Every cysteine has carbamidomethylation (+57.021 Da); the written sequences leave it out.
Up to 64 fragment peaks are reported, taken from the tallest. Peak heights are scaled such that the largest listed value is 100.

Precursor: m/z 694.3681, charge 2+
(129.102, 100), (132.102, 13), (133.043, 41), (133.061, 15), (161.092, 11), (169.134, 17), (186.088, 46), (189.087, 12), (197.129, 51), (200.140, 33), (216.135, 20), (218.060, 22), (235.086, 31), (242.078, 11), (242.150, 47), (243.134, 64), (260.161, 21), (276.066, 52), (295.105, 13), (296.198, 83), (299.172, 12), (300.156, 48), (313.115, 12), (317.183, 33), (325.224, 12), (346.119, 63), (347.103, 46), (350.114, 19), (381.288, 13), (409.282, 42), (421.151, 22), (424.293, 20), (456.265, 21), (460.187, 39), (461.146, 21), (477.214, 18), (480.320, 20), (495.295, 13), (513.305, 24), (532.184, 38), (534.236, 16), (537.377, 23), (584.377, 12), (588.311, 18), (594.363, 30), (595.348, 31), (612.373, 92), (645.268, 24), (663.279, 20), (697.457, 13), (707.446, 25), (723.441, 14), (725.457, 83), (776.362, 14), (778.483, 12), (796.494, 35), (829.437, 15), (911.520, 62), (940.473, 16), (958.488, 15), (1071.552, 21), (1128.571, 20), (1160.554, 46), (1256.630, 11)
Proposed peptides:
  TSKPVVIADCGQL 98%
Modified residues: only the fixed ones | Intensity explained: 75% | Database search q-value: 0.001
Labelled peaks: 132.102 [y1]; 260.161 [y2]; 477.214 [y4]; 663.279 [y6]; 776.362 [y7]; 189.087 [b2]; 317.183 [b3]; 513.305 [b5]; 612.373 [b6]; 725.457 [b7]; 796.494 [b8]; 911.520 [b9]; 456.265 [b9^2+]; 1071.552 [b10]; 1128.571 [b11]; 1256.630 [b12]; 242.150 [y2-H2O]; 243.134 [y2-NH3]; 460.187 [y4-NH3]; 645.268 [y6-H2O]; 299.172 [b3-H2O]; 300.156 [b3-NH3]; 495.295 [b5-H2O]; 594.363 [b6-H2O]; 595.348 [b6-NH3]; 707.446 [b7-H2O]; 778.483 [b8-H2O]; 161.092 [a2]; 584.377 [a6]; 169.134 [int(PV-CO)]; 186.088 [int(GQ)]; 197.129 [int(PV)]; 216.135 [int(SK)]; 218.060 [int(CG)]; 276.066 [int(DC)]; 296.198 [int(PVV)]; 325.224 [int(KPV)]; 346.119 [int(CGQ)]; 347.103 [int(ADC)]; 409.282 [int(PVVI)]; 424.293 [int(KPVV)]; 461.146 [int(DCGQ)]; 480.320 [int(PVVIA)]; 133.043 [imm. C(cam)]

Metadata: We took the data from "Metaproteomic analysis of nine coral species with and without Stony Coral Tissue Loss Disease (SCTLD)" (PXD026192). Conditions of this sample: organism: Pseudodiploria clivosa; material: coral nubbin (tissue with skeleton). Protease: trypsin. Instrument: Orbitrap Fusion Lumos.